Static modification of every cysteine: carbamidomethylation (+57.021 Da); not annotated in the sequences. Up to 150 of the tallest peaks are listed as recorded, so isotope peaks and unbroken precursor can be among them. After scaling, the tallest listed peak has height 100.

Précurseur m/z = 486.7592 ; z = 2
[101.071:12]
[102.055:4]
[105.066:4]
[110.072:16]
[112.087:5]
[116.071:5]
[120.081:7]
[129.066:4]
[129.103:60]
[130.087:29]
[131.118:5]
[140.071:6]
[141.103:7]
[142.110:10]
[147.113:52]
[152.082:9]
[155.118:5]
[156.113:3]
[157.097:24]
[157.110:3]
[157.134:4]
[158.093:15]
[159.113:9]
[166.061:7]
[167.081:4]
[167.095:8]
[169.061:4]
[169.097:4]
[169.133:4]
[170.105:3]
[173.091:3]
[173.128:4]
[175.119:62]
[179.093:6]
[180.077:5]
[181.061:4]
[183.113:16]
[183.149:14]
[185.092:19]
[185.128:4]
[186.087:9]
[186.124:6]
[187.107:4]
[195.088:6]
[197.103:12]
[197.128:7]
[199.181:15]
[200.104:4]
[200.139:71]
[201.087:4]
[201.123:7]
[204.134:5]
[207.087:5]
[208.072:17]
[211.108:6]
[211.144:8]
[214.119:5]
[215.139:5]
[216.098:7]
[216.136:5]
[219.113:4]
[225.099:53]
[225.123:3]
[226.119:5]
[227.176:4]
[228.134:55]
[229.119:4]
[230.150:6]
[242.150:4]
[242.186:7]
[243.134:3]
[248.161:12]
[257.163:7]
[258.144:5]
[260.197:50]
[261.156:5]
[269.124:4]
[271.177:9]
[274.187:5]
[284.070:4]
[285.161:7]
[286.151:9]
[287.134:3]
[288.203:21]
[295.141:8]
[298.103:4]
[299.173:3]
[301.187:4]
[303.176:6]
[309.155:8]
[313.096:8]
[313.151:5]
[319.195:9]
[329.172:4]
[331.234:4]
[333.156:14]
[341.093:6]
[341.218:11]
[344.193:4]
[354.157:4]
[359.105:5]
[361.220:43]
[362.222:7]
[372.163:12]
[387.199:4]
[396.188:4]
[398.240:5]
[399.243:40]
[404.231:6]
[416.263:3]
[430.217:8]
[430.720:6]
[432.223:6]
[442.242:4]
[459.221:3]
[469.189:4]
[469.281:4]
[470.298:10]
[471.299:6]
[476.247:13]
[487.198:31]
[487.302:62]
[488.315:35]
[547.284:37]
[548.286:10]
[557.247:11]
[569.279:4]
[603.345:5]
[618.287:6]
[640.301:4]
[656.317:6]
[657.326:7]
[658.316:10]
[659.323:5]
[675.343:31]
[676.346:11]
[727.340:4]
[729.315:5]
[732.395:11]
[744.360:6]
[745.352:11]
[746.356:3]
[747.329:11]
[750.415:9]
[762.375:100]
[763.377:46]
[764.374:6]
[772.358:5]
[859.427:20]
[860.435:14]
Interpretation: LPSQADSVR
How sure: 0.99
Modifications: none | Error: +0.2 ppm | Bond coverage: 8 of 8 | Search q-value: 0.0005 | Protein: Short stop, isoform H (shot, A1Z9J3) | Protein positions: 5092-5100 | Protein's organism: Drosophila melanogaster | Precursor neutral mass: 971.504 Da | Stretches of unproven order: none
Ion assignments:
y1 +R: 175.119
y2 +V: 274.187
y3 +S: 361.220
y4 +D: 476.247
y5 +A: 547.284
y6 +Q: 675.343
y7 +S: 762.375
y8 +P: 859.427
y8²⁺: 430.217
b2 +LP: 211.144
y1-H2O: 157.110
y1-NH3: 158.093
y2-NH3: 257.163
y3-NH3: 344.193
y4-NH3: 459.221
y6-H2O: 657.326
y6-NH3: 658.316
y6-H2O²⁺: 329.172
y7-H2O: 744.360
y7-NH3: 745.352
a2: 183.149
internal SQA-H2O: 269.124
internal SQA: 287.134
internal PSQ-H2O: 295.141
internal PSQ: 313.151
Imm-Q: 101.071
Imm-R-NH3: 112.087
y3 iso1: 362.222
y8²⁺ iso1: 430.720
y5 iso1: 548.286
y6-NH3 iso1: 659.323
y6 iso1: 676.346
y7-NH3 iso1: 746.356
y7 iso1: 763.377
y7 iso2: 764.374
y8 iso1: 860.435

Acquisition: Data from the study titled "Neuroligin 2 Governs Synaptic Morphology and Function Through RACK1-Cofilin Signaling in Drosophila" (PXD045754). organism=Drosophila melanogaster. Conditions of this sample: extract: affinity pull-down. Digestion protease: trypsin. MS instrument: Q Exactive | fragmentation: HCD.